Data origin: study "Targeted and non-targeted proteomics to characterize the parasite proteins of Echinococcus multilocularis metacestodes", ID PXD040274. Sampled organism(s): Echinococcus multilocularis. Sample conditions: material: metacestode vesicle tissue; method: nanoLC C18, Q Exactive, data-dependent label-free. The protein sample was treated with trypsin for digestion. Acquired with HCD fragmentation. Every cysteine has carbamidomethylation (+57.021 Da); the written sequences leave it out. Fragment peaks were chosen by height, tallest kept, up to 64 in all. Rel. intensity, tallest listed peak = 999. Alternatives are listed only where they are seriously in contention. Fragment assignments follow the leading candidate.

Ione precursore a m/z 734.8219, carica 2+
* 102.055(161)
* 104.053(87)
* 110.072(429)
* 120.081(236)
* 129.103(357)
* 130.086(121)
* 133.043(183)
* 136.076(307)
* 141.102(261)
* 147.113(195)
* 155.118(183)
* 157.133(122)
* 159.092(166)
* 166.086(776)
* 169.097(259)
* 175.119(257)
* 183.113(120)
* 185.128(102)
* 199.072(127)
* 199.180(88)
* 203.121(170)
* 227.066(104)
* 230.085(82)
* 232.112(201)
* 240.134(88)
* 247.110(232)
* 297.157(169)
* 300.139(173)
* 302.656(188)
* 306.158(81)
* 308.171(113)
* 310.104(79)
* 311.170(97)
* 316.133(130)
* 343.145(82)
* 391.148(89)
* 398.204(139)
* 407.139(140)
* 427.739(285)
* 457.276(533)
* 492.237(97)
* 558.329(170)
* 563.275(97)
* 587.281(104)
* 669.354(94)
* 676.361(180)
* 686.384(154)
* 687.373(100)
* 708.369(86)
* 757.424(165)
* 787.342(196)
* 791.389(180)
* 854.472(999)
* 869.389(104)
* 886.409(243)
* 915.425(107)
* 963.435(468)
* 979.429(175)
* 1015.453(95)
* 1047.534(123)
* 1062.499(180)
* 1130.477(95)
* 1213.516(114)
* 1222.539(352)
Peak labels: 104.053 (imm M), 133.043 (imm C(cam)), 159.092 (imm W), 175.119 (y1), 183.113 (b2-CH4SO), 247.110 (b2), 306.158 (y2), 343.145 (b3-CH4SO), 407.139 (b3), 492.237 (y3), 563.275 (y4), 676.361 (y5), 791.389 (y6), 963.435 (y8), 1062.499 (y9), 1222.539 (y10)
Possible identities:
* VM[+15.9949]CVGDDIAWMR, probability 99%
PTMs: oxidation on M2; Molecular formula: C61H97N17O19S3; Theoretical neutral mass: 1467.6309 Da; Mass error: -1.1 ppm; Share of listed intensity explained: 23%; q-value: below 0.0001; Residues whose order the peaks leave open: V1-M2, G5-D6